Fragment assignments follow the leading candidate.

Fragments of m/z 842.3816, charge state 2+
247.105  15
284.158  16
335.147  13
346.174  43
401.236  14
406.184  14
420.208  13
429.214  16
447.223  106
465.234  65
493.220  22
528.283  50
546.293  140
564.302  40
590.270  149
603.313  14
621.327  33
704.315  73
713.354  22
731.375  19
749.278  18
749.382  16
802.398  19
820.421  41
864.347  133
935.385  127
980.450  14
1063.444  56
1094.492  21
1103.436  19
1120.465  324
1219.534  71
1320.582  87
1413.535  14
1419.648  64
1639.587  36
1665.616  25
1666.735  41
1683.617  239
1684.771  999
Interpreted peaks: 335.147 y2; 406.184 y3; 493.220 y4; 590.270 y5; 704.315 y6; 864.347 y7; 935.385 y8; 1063.444 y9; 1120.465 y10; 1219.534 y11; 1320.582 y12; 1419.648 y13; 465.234 b4; 564.302 b5; 621.327 b6; 749.382 b7; 820.421 b8; 980.450 b9; 1094.492 b10; 1103.436 y10-NH3; 247.105 b2-H2O; 346.174 b3-H2O; 447.223 b4-H2O; 546.293 b5-H2O; 603.313 b6-H2O; 731.375 b7-H2O; 401.236 int. TVTV
Suggested sequence: YTVTVGQAC(cam)NPSAC(cam)R, very high
Molecular formula: C68H110N22O24S2
Calculated mass: 1682.7505 Da
Error: -1.1 ppm
Explained intensity: 54%
Source protein: Filamin-A (FLNA, P21333)
Protein positions: 470-484
Protein's organism: Homo sapiens
Termini: one end was not made by the enzyme
Residues whose order the peaks leave open: Y1-T2, C14-R15

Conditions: In terms of species, the sample is from Homo sapiens. Enzyme used for proteolysis: trypsin. The data come from timsTOF Pro. These are deconvoluted peaks, so an ion of higher charge, the precursor included, can appear at its 1+ m/z.